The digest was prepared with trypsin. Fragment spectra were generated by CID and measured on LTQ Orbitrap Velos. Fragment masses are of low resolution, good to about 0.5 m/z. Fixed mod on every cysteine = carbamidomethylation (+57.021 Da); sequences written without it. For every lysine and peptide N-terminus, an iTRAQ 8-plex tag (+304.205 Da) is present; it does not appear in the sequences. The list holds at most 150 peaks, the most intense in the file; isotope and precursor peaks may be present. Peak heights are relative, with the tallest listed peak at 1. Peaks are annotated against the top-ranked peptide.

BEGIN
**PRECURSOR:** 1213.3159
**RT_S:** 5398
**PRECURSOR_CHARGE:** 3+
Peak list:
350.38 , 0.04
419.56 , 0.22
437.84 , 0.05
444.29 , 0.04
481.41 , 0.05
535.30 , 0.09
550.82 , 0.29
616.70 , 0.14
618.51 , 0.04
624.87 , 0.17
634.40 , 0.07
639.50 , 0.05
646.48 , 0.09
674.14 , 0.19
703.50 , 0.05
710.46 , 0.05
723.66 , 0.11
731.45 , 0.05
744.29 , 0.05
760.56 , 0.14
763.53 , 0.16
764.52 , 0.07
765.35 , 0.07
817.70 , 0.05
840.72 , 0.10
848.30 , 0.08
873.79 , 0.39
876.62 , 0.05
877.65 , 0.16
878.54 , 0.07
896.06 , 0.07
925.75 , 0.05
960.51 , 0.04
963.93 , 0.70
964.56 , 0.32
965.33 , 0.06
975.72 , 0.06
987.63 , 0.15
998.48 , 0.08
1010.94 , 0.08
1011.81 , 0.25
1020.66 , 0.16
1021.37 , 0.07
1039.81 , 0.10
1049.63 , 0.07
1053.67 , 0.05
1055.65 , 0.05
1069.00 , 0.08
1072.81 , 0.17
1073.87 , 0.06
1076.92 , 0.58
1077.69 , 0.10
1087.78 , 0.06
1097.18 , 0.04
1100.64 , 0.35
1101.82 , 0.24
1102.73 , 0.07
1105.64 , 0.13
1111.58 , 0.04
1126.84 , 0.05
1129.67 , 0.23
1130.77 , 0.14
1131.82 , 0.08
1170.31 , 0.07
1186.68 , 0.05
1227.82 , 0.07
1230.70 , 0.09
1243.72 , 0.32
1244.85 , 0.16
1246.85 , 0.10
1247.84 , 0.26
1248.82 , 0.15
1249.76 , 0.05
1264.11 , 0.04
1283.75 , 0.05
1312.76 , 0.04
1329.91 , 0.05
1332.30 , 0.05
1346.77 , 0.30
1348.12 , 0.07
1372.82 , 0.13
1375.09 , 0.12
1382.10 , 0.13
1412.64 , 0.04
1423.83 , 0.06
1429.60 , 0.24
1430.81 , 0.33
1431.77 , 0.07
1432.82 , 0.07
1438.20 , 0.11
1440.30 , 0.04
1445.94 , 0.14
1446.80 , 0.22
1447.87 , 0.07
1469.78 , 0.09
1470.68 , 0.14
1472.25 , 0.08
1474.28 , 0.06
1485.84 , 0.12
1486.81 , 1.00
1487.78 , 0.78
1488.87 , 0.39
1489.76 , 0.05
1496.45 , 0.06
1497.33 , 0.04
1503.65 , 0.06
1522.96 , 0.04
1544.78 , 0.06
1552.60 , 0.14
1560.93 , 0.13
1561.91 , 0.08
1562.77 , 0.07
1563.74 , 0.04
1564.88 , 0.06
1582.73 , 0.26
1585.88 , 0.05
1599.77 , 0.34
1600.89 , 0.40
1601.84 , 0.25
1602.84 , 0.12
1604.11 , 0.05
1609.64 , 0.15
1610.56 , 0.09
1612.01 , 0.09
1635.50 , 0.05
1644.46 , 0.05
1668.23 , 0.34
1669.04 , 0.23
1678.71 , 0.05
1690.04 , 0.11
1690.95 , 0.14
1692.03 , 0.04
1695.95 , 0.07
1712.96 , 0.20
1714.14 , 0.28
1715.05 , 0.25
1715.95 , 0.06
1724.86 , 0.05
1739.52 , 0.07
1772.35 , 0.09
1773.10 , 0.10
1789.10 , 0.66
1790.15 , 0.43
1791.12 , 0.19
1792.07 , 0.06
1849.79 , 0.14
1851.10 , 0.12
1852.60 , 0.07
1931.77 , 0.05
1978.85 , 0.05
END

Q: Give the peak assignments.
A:
y4	535.30
a3	618.51
y5	634.40
b3	646.48
b9^2	674.14
b10^2	723.66
b4	760.56
y6	763.53
y6 M+1	764.52
b5	873.79
y7	876.62
y17^2	925.75
b14^2	963.93
b6	987.63
y19^2	1039.81
y9-NH3	1055.65
y9 or a7	1072.81
b16^2	1076.92
y20^2	1097.18
b7	1100.64
b7 M+1	1101.82
y10-H2O	1111.58
y10	1129.67
y10 M+1	1130.77
b8-NH3	1230.70
y11	1243.72
y11 M+1	1244.85
b8	1247.84
b8 M+1	1248.82
b21^2	1283.75
b9-NH3	1329.91
b22^2	1332.30
b9	1346.77
y12	1372.82
b23^2	1382.10
y13 or b24-H2O^2	1429.60
y26-H2O^2	1430.81
b24^2	1438.20
b10	1445.94
y14-NH3	1469.78
y14	1486.81
y14 M+1	1487.78
b26^2	1552.60
b11 or y28^2	1560.93
y15	1599.77
b12	1690.04
y16	1712.96
b13	1789.10
b13 M+1	1790.15

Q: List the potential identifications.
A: {"NVQNINLFVVDEVHLIGGENGPVLEVICSR": 0.99}

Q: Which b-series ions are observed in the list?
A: b3, b4, b5, b6, b7, b8, b9, b10, b12, b13, b14, b16, b21, b22, b23, b24 and b26.

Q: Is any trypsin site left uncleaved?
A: Missed sites: 0.

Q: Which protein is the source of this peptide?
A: U5 small nuclear ribonucleoprotein 200 kDa helicase (Snrnp200, F1LNJ2, Rattus norvegicus), residues 1447 to 1476.